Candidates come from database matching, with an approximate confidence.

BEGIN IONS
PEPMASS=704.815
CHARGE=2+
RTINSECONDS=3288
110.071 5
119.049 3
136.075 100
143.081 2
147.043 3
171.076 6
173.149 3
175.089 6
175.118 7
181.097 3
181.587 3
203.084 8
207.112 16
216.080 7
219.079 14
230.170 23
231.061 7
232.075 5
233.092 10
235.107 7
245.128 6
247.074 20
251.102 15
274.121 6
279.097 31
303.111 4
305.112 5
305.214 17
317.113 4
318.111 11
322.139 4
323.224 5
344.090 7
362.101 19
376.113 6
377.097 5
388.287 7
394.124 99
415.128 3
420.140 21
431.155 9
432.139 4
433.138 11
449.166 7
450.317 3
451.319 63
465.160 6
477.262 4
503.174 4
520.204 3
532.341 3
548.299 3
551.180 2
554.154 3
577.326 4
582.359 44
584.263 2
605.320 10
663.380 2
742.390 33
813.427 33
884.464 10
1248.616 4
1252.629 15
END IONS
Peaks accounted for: y1 +K(+304.21) at 451.319, y2 +M at 582.359, y3 +C(+57.02) at 742.390, y4 +A at 813.427, y5 +A at 884.464, b2 +YD at 279.097, b3 +D at 394.124, b3-H2O at 376.113, a2 at 251.102, internal AA at 143.081, internal MA-CO at 175.089, internal MA at 203.084, internal DM-CO at 219.079, internal DD at 231.061, internal AC(+57.02) at 232.075, internal DM at 247.074, internal MAA at 274.121, internal AAC(+57.02) at 303.111, internal DMA at 318.111, internal DDM at 362.101, internal DDMA at 433.138, immonium Y at 136.075, tag ion at 305.214
Top candidate: YDDMAAC(+57.02)MK(+304.21)
Match confidence: 99%
Backbone bonds with an ion: 7 of 8
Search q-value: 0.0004
Neutral mass: 1407.615 Da
Stretches of unproven order: Y1-D2

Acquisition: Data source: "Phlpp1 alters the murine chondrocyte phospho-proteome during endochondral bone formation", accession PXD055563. The sample derives from Mus musculus. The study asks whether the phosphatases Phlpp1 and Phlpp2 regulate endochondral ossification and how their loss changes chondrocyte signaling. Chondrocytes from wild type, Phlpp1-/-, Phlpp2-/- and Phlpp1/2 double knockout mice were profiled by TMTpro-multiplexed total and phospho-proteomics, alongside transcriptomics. Recorded for this sample: material: chondrocytes; extract: total protein (unenriched); fraction: 02. Digest: trypsin. Note that the instrument was Orbitrap Fusion Lumos.